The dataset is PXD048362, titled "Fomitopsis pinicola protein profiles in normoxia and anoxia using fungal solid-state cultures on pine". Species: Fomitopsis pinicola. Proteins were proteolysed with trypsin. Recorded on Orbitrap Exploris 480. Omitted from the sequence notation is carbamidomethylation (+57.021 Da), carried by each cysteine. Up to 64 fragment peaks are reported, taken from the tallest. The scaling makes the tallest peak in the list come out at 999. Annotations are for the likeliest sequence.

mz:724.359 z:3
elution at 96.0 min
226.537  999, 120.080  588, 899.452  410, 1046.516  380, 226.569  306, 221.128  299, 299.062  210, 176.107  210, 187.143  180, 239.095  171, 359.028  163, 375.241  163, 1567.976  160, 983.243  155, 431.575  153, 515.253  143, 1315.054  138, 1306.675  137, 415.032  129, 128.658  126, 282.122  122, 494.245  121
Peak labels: 375.241 y3 +SLR, 899.452 y8, 1046.516 y9 +F, 1306.675 y11 +FL, 515.253 y9-NH3²⁺, 221.128 a2, 120.080 imm. F
Likeliest peptide: FTLDSATEFLFGACVHSLR (prob. 0.60)
Measured neutral mass: 2170.055 Da